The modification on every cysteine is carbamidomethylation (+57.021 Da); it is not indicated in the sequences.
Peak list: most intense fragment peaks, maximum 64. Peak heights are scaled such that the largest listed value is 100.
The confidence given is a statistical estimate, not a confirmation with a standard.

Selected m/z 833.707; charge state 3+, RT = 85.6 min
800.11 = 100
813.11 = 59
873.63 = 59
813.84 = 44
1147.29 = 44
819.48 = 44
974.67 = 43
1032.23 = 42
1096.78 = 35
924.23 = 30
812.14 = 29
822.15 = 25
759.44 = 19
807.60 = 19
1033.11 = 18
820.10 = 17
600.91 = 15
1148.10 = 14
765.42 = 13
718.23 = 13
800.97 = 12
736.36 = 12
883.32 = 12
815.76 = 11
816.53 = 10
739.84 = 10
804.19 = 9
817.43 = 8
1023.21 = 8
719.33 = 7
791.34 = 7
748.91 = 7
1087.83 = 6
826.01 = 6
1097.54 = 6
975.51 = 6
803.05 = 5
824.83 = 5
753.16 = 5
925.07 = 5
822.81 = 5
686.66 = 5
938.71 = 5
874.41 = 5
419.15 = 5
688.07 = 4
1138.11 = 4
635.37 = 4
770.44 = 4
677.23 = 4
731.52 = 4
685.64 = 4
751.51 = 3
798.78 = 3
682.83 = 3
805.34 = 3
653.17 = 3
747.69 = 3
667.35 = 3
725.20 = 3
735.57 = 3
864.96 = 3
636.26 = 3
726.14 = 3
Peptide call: [Carbamyl]-YTEDTTFPEGDLRNEQEHFK, 0.80
Measured neutral mass: 2498.099 Da
Explained peaks: b3-H2O (419.15), y9 2+ (600.91), b5 (653.17), b6-H2O or b18 3+ (736.36), y12 2+ (751.51), y19 3+ (765.42), y13 2+ (800.11), y14 2+ (873.63), b7-H2O (883.32), y15 2+ (924.23), y16 2+ (974.67), y17 2+ (1032.23), y18 2+ (1096.78), y19 2+ (1147.29)

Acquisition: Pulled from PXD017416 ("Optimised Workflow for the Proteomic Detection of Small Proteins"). Species sampled: Bacillus subtilis subsp. subtilis str. 168. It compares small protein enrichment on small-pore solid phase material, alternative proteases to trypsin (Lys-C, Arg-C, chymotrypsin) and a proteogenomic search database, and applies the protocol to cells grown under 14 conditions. Sample details: strain: 168 trp+; material: cells; extract: Lys-C digest; method: LTQ Orbitrap Elite, CID. Digestion: trypsin. Tandem mass spectra were obtained by CID. Low-resolution MS/MS; allow 0.5 m/z on fragment masses.